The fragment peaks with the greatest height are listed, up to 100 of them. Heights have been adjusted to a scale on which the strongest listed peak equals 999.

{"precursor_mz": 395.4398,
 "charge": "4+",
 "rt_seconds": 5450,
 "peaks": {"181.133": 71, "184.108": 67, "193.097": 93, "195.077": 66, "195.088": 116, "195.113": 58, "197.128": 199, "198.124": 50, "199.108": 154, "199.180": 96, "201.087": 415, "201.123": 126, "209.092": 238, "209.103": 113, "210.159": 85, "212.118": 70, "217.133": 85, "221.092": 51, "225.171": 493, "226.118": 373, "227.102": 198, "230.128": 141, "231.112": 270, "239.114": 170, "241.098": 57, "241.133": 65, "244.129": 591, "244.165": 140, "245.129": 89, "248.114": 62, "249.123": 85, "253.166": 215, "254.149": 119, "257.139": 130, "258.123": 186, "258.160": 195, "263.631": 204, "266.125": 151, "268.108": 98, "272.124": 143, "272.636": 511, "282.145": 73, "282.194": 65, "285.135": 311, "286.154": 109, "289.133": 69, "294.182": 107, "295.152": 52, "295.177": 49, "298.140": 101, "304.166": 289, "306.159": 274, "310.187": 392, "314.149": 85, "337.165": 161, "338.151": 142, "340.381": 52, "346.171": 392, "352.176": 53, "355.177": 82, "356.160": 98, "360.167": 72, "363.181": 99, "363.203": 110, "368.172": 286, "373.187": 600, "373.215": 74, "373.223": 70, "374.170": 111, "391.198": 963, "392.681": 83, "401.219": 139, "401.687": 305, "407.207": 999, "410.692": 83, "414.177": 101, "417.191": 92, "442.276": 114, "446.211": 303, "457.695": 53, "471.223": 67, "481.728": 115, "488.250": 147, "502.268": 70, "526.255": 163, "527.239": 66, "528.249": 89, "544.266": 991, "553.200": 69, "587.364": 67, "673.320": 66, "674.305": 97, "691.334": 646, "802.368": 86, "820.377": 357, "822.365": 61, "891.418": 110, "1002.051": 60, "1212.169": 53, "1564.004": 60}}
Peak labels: 306.159: y2 | 407.207: y3 | 544.266: y4 | 272.636: y4^2+ | 691.334: y5 | 346.171: y5^2+ | 820.377: y6 | 410.692: y6^2+ | 891.418: y7 | 446.211: y7^2+ | 481.728: y8^2+ | 244.129: b2 | 391.198: b3 | 488.250: b4 | 289.133: y2-NH3 | 526.255: y4-H2O | 527.239: y4-NH3 | 263.631: y4-H2O^2+ | 673.320: y5-H2O | 674.305: y5-NH3 | 337.165: y5-H2O^2+ | 802.368: y6-H2O | 401.687: y6-H2O^2+ | 226.118: b2-H2O | 227.102: b2-NH3 | 373.187: b3-H2O | 374.170: b3-NH3 | 471.223: b4-NH3 | 363.203: a3 | 201.087: int. EA | 217.133: int. FP-CO | 239.114: int. HT | 245.129: int. FP | 257.139: int. FH-CO | 272.124: int. EAA | 285.135: int. FH | 298.140: int. PEA | 373.223: int. KFP | 414.177: int. EFH | 502.268: int. KFPE
Proposed peptide: DKFPEAAEFHTMR 0.99
Mods: none; Molecular formula: C70H103N19O21S; Mass error: +0.3 ppm; Matched intensity: 61%; Bond coverage: 10 of 12; Protein match: Sulfite reductase, dissimilatory-type, alpha subunit (dsrA-1, Q8K5E9); Residues: 100-112; Taxon: Chlorobaculum tepidum; Neutral mass: 1577.730 Da; Order not shown by the fragments: D1-K2, M12-R13

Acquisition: Species of origin: Chlorobaculum tepidum TLS. Recorded for this sample: material: whole cell lysate; time: 40 hours post incubation. The protease here was trypsin. Fragmentation mode: HCD.